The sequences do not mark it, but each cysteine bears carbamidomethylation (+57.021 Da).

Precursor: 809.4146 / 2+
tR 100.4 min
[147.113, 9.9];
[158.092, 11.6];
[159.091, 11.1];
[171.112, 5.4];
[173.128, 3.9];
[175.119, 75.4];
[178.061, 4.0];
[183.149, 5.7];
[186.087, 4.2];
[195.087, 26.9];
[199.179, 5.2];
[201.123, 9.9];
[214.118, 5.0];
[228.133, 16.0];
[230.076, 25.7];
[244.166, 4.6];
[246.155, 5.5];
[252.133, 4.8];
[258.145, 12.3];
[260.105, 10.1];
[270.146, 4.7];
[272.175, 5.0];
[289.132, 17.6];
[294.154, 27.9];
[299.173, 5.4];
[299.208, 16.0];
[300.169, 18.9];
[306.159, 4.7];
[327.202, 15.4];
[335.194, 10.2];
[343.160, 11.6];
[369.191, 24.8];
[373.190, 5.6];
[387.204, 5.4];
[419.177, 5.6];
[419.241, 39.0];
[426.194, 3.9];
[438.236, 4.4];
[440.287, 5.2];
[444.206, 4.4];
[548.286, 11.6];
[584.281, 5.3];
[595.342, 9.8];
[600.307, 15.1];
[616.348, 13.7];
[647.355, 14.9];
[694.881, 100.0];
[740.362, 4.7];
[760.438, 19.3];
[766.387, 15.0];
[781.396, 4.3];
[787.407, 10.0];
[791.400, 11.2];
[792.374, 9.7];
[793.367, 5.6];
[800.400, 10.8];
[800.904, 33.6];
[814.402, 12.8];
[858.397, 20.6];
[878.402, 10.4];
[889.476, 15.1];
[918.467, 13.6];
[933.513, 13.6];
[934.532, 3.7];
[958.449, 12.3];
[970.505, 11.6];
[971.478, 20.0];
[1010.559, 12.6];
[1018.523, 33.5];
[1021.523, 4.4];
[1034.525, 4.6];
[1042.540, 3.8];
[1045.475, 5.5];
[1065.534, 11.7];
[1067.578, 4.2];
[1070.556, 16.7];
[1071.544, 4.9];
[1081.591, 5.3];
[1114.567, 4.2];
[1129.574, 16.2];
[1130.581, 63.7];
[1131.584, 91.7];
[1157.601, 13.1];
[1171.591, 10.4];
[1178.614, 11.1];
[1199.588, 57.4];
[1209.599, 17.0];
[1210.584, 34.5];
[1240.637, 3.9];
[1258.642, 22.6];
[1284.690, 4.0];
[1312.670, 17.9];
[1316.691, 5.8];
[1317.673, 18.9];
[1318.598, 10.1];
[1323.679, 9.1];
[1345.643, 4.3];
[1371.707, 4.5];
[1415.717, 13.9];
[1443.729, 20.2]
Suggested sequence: NDLTREEIVELMR (0.99)
Elemental formula: C67H116N20O24S; Matched intensity: 42%; Bond coverage: 11 of 12; Order taken from the database: N1-D2
Labelled peaks: 175.119 y1 +R; 306.159 y2 +M; 419.241 y3 +L; 548.286 y4 +E; 647.355 y5 +V; 760.438 y6 +I; 889.476 y7 +E; 1018.523 y8 +E; 694.881 y11^2 +LTR; 230.076 b2 +ND; 343.160 b3 +L; 444.206 b4 +T; 600.307 b5 +R; 858.397 b7 +EE; 971.478 b8 +I; 1070.556 b9 +V; 1199.588 b10 +E; 1312.670 b11 +L; 158.092 y1-17; 289.132 y2-17; 1157.601 y9-17; 1258.642 y10-17; 426.194 b4-18; 1171.591 a10; 800.904 parent-17^2

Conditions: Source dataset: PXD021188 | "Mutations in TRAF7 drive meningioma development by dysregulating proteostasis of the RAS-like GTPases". The specimen is from Homo sapiens. Experimental condition: material: primary meningeal cells; extract: tryptic digest, total proteome. The sample was digested using trypsin. Mass spectrometer: Q Exactive HF.